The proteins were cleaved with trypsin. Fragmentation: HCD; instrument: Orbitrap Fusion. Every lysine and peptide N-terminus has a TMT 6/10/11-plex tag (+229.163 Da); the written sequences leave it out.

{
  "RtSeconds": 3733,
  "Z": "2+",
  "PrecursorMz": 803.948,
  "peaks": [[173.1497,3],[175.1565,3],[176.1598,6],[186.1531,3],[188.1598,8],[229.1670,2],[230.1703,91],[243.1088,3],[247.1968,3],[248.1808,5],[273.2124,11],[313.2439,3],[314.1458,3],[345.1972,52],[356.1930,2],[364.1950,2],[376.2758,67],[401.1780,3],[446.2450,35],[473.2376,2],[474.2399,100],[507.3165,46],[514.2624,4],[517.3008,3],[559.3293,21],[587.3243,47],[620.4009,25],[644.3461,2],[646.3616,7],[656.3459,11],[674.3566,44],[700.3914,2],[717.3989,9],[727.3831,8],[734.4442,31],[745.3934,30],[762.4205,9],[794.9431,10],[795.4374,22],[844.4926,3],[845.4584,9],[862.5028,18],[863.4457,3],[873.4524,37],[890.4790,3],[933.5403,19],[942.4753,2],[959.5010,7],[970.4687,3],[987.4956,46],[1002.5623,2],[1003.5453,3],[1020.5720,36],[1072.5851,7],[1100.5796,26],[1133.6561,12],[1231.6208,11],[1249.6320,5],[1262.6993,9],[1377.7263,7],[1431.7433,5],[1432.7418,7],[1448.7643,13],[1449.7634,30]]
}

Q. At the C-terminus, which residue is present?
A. K, lysine.

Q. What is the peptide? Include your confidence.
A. DEISAQNLMK, probability 0.99

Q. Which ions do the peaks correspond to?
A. y1 (376.2758), y2 (507.3165), y3 (620.4009), y4 (734.4442), y5 (862.5028), y6 (933.5403), y7 (1020.5720), y8 (1133.6561), y9 (1262.6993), b1 (345.1972), b2 (474.2399), b3 (587.3243), b4 (674.3566), b5 (745.3934), b6 (873.4524), b7 (987.4956), b8 (1100.5796), b9 (1231.6208), y7-H2O (1002.5623), y7-NH3 (1003.5453), b4-H2O (656.3459), b5-H2O (727.3831), b7-NH3 (970.4687), a2 (446.2450), a3 (559.3293), a4 (646.3616), a5 (717.3989), a6 (845.4584), a7 (959.5010), a8 (1072.5851), prec-H2O 2+ (794.9431), prec-NH3 2+ (795.4374), int. QN (243.1088), int. AQN (314.1458), int. QNL (356.1930), int. SAQN (401.1780), whole tag (230.1703)

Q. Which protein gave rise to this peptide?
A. Spectrin beta chain (beta-Spec, Q00963), residues 1624 to 1633; the same sequence is also encoded elsewhere (other genes: 1).

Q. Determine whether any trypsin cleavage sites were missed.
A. Missed cleavages: none.

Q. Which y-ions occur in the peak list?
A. y1, y2, y3, y4, y5, y6, y7, y8 and y9.

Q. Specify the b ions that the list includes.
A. b1, b2, b3, b4, b5, b6, b7, b8 and b9.